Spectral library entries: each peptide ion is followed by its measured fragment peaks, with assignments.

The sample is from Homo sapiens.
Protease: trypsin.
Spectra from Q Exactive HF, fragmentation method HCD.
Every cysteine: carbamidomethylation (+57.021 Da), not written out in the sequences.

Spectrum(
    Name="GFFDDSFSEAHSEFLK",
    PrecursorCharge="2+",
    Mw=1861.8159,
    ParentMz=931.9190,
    moz=[120.081, 129.102, 130.086, 136.075, 147.113, 175.119, 177.102, 205.097, 212.103, 235.108, 260.196, 263.103, 303.963, 307.144, 310.213, 318.092, 326.170, 352.165, 364.152, 378.129, 407.265, 410.171, 424.221, 447.151, 465.161, 467.189, 536.307, 572.242, 598.295, 614.286, 623.341, 624.337, 641.810, 698.821, 737.380, 756.334, 760.401, 787.396, 788.319, 829.874, 831.435, 901.409, 916.474, 922.926, 944.482, 945.473, 960.480, 1047.511, 1049.501, 1081.545, 1082.546, 1194.589, 1208.635, 1209.638, 1210.650, 1216.637, 1252.483, 1281.613, 1322.723, 1323.722, 1396.635, 1511.667, 1658.721, 1659.760],
    intensity=[100, 17, 13, 6, 25, 6, 48, 31, 5, 6, 15, 11, 14, 8, 5, 5, 7, 9, 5, 21, 16, 5, 7, 6, 5, 7, 9, 5, 5, 5, 28, 13, 5, 6, 6, 8, 26, 6, 9, 14, 29, 6, 6, 5, 5, 5, 15, 44, 6, 7, 7, 24, 7, 13, 16, 5, 6, 20, 5, 9, 16, 24, 6, 8],
    annotation=["imm. F", "y1-H2O", "y1-NH3", "", "y1", "", "a2", "b2", "", "int(SF)", "y2", "int(FD)", "", "", "", "int(DDS)", "", "b3", "int(FSE)", "int(FDD)", "y3", "int(FFD)", "", "", "int(FDDS)", "b4", "y4", "", "", "", "y5", "", "", "y12++", "", "y13++", "y6", "", "", "y14++", "y7", "", "", "", "", "", "y8", "y9", "", "", "", "y10", "", "", "", "", "", "y11", "", "", "y12", "y13", "y14", ""]
)
Assignment confidence: confident

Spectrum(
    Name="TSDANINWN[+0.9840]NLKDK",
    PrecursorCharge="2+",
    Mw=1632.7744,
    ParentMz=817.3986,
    moz=[129.102, 130.087, 143.081, 147.113, 161.092, 171.077, 175.119, 187.071, 189.087, 200.139, 213.159, 228.134, 230.113, 244.165, 260.197, 262.140, 286.103, 301.113, 303.985, 304.114, 312.228, 319.160, 359.265, 375.152, 390.235, 402.197, 418.194, 471.174, 472.166, 482.296, 489.188, 503.320, 557.254, 567.242, 580.796, 585.250, 589.802, 602.277, 606.307, 617.363, 628.367, 630.334, 639.335, 647.370, 665.848, 699.296, 714.380, 726.405, 729.414, 732.389, 799.481, 800.484, 808.383, 808.886, 809.439, 886.395, 918.467, 1015.487, 1032.512, 1145.594, 1156.676, 1259.640, 1277.664, 1445.695],
    intensity=[39, 14, 9, 32, 20, 13, 24, 9, 25, 12, 22, 17, 24, 11, 21, 45, 29, 19, 10, 61, 16, 13, 12, 25, 30, 10, 11, 15, 31, 19, 37, 17, 13, 9, 13, 20, 18, 26, 10, 69, 12, 14, 20, 14, 12, 11, 11, 19, 10, 74, 11, 30, 11, 21, 15, 10, 47, 29, 100, 33, 20, 34, 13, 11],
    annotation=["y1-H2O", "y1-NH3", "", "y1", "a2", "b2-H2O", "", "int(DA)", "b2", "int(NI-CO)", "", "int(NI)", "", "", "", "y2", "b3-H2O", "int(DAN)", "", "b3", "", "", "", "b4", "y3", "", "", "", "b5-NH3", "", "", "y4", "", "", "", "b6-NH3", "", "b6", "", "y5", "", "", "", "", "y11++", "b7-NH3", "y6-H2O", "", "", "y6", "", "", "precursor-H2O++", "precursor-NH3++", "", "", "y7", "y8-NH3", "y8", "y9", "", "y10", "", "y12"]
)
Assignment confidence: probable